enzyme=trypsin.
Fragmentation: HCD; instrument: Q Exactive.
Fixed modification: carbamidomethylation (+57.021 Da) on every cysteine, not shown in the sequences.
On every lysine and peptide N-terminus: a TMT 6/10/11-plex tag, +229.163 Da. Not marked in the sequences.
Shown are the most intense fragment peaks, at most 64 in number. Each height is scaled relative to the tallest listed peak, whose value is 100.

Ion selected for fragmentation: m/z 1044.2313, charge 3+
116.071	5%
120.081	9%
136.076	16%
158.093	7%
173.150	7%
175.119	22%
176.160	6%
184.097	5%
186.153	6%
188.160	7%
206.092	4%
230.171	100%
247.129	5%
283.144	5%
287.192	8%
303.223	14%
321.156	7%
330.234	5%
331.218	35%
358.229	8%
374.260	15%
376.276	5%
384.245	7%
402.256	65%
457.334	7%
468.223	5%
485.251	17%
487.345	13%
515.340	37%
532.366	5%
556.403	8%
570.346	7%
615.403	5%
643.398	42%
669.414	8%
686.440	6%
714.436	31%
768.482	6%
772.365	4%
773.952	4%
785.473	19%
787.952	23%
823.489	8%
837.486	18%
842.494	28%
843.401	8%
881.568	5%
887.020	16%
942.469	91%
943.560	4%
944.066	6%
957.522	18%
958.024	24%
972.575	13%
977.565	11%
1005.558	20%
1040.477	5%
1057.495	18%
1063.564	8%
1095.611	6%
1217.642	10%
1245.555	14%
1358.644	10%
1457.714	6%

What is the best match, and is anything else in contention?
TAIQAAGYPDKVVIGMDVAASEFYR
Assignment confidence: secure
Other possibilities: -

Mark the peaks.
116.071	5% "unknown"
120.081	9% "immonium F"
136.076	16% "immonium Y"
158.093	7% "y1-NH3+"
173.150	7% "unknown"
175.119	22% "y1+"
176.160	6% "unknown"
184.097	5% "unknown"
186.153	6% "unknown"
188.160	7% "unknown"
206.092	4% "unknown"
230.171	100% "whole tag"
247.129	5% "unknown"
283.144	5% "unknown"
287.192	8% "unknown"
303.223	14% "a1+"
321.156	7% "y2-NH3+"
330.234	5% "unknown"
331.218	35% "b1+"
358.229	8% "unknown"
374.260	15% "a2+"
376.276	5% "unknown"
384.245	7% "b2-H2O+"
402.256	65% "b2+"
457.334	7% "KV internal"
468.223	5% "y3-NH3+"
485.251	17% "y3+"
487.345	13% "a3+"
515.340	37% "b3+"
532.366	5% "unknown"
556.403	8% "KVV internal"
570.346	7% "PDK internal"
615.403	5% "a4+"
643.398	42% "b4+"
669.414	8% "PDKV internal"
686.440	6% "a5+"
714.436	31% "b5+"
768.482	6% "PDKVV internal"
772.365	4% "y6+"
773.952	4% "unknown"
785.473	19% "b6+"
787.952	23% "b11++"
823.489	8% "unknown"
837.486	18% "b12++"
842.494	28% "b7+"
843.401	8% "y7+"
881.568	5% "PDKVVI internal"
887.020	16% "b13++"
942.469	91% "y8+"
943.560	4% "b14++"
944.066	6% "b14++ isotope"
957.522	18% "y15++"
958.024	24% "y15++ isotope"
972.575	13% "unknown"
977.565	11% "a8+"
1005.558	20% "b8+"
1040.477	5% "y9-NH3+"
1057.495	18% "y9+"
1063.564	8% "y17++"
1095.611	6% "unknown"
1217.642	10% "b10+"
1245.555	14% "y11+"
1358.644	10% "y12+"
1457.714	6% "y13+"

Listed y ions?
y1, y3, y6, y7, y8, y9, y11, y12, y13, y15 and y17.

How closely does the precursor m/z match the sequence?
From the calculated m/z, 1044.2264, an error of +4.7 ppm follows.

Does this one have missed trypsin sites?
1, C-terminal to K11.